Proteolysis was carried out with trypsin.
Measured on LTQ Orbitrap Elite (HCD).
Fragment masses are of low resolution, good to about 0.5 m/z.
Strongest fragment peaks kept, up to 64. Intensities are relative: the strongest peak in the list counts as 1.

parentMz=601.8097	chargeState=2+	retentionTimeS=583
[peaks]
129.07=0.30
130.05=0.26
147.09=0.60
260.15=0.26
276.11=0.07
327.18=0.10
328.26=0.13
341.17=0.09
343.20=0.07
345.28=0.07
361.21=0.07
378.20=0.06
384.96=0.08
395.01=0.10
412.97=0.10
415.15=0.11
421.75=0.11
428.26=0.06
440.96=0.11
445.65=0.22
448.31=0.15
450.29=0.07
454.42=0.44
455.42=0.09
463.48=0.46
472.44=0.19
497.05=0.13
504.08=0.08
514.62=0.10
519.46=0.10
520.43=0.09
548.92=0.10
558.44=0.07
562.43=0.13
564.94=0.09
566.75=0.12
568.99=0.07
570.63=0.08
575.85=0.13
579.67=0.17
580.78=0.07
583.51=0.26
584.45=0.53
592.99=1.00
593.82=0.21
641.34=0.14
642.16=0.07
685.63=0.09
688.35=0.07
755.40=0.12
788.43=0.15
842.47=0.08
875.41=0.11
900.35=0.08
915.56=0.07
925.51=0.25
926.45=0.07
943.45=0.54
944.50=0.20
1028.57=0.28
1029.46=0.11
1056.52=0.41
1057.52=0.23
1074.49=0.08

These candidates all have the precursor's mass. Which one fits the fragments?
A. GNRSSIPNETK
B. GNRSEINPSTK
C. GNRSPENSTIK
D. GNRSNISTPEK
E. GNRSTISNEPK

Choose C, GNRSPENSTIK. Matched ions (b and y): 7 for A, 7 for B, 18 for C, 9 for D and 7 for E.

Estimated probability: 0.99
Annotation:
y1-H2O 129.07
y1 147.09
y2 260.15
b3 328.26
y3-H2O 343.20
y3 361.21
b7²⁺ 378.20
y7²⁺ 395.01
b4 415.15
b8²⁺ 421.75
y4 448.31
y5 562.43
precursor-H2O²⁺ 592.99
b6 641.34
b6 isotope 642.16
b7 755.40
y7 788.43
b8 842.47
y8 875.41
a9 915.56
b9-H2O 925.51
b9 943.45
b9 isotope 944.50
a10 1028.57
b10 1056.52
b10 isotope 1057.52